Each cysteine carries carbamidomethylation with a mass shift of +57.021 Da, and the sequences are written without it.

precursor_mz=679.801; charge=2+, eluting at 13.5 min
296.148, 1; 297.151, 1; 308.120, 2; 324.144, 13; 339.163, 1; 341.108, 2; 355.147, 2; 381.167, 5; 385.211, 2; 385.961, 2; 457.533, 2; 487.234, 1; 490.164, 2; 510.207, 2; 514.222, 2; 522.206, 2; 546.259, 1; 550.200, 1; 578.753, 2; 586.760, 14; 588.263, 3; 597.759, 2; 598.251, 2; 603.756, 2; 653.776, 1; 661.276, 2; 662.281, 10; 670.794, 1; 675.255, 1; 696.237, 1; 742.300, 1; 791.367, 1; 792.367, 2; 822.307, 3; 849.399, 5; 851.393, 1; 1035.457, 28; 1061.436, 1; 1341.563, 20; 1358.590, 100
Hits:
- WHGEGSSNTMPR, fairly high
Molecular formula: C56H83N19O19S
Bond coverage: 5 of 11
Source protein: TonB-linked outer membrane protein, SusC/RagA family (SAMN05444388_10926, A0A1M5RVJ0)
Location: 929-940
Organism: Flavobacterium johnsoniae
Measured neutral mass: 1357.587 Da
Ions assigned:
m/z 1358.590: p
m/z 1035.457: y10
m/z 586.760: y11++
m/z 324.144: b2
m/z 381.167: b3
m/z 849.399: y8
m/z 510.207: b4
m/z 792.367: y7
m/z 487.234: y4-NH3
m/z 670.794: p-H2O++
m/z 296.148: a2

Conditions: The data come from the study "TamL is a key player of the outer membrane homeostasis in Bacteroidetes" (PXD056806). Derived from Flavobacterium johnsoniae. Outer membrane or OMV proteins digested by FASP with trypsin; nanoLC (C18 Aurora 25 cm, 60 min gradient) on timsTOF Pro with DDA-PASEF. The sample: medium: CYE medium. Proteolysis: trypsin. The mass spectrometer was timsTOF Pro.